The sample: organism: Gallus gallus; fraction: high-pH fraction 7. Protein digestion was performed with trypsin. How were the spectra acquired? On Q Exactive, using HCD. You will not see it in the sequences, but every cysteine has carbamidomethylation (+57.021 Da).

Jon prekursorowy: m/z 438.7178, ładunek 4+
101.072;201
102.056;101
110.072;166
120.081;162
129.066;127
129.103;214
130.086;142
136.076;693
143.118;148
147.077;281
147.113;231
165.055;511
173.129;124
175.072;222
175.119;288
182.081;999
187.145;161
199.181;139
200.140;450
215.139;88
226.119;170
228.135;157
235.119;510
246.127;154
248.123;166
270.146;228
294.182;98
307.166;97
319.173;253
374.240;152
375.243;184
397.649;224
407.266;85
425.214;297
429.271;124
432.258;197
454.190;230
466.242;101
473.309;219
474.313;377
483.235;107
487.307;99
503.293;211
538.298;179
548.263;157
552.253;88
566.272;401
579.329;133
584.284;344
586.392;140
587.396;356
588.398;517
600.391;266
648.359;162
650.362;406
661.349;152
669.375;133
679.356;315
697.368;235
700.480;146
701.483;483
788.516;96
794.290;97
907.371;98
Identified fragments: 175.12 y1 | 319.17 y3 | 432.26 y4 | 503.29 y5 | 794.29 b6 | 397.65 b6++ | 907.37 b7 | 454.19 b7++ | 552.25 b9-H2O++ | 101.07 immonium Q | 102.06 immonium E | 110.07 immonium H
Suggested sequence: HTHCEELLTQALSGR
ID confidence: fairly confident
Modified residues: only the fixed ones | Mass error: +0.0 ppm | Explained intensity: 15% | Observed mass: 1750.842 Da